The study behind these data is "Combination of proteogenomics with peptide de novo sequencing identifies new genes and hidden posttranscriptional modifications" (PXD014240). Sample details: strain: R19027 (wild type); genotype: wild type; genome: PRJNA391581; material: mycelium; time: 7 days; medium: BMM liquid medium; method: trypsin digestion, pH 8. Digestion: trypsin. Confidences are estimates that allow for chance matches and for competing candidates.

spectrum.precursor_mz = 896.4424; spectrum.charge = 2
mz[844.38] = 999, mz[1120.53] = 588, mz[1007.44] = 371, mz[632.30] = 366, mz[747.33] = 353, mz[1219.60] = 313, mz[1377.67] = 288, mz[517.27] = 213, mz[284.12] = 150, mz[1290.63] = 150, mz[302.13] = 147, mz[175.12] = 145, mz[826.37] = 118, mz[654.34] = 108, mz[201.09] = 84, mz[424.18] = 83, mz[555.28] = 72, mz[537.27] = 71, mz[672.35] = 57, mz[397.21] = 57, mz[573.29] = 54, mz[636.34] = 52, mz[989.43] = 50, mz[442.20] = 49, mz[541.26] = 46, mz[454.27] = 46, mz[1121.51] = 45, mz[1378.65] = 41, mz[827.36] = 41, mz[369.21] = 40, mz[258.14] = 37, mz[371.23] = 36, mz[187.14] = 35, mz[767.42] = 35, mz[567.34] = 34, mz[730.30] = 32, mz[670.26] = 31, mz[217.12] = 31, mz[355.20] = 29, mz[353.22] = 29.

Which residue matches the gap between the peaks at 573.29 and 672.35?
That is a gap of 99.06, so it matches valine (V) (residue mass 99.07).

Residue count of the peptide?
16 residues.

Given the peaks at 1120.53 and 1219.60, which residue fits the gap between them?
Here the gap is 99.07, a match for valine (V) with its residue mass of 99.07.

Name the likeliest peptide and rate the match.
1. AETISAVLYPN[+0.9840]DNLDR [0.98]

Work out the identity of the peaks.
y(1) 175.12 | b(2) 201.09 | SAV internal 258.14 | b(3)-H2O 284.12 | b(3) 302.13 | ISAV internal 371.23 | b(4)-H2O 397.21 | y(4) 517.27 | b(6)-H2O 555.28 | b(6) 573.29 | y(5) 632.30 | b(7)-H2O 654.34 | b(7) 672.35 | y(6)-NH3 730.30 | y(6) 747.33 | b(8)-H2O 767.42 | y(7)-H2O 826.37 | y(7)-NH3 827.36 | y(7) 844.38 | y(8)-H2O 989.43 | y(8) 1007.44 | y(9) 1120.53 | y(10) 1219.60 | y(11) 1290.63 | y(12) 1377.67

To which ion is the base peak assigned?
m/z 844.38 is y(7): the last 7 residues (PNDNLDR), charge 1+.

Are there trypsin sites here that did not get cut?
None.

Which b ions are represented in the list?
b2, b3, b6 and b7.

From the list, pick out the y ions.
y1, y4, y5, y6, y7, y8, y9, y10, y11 and y12.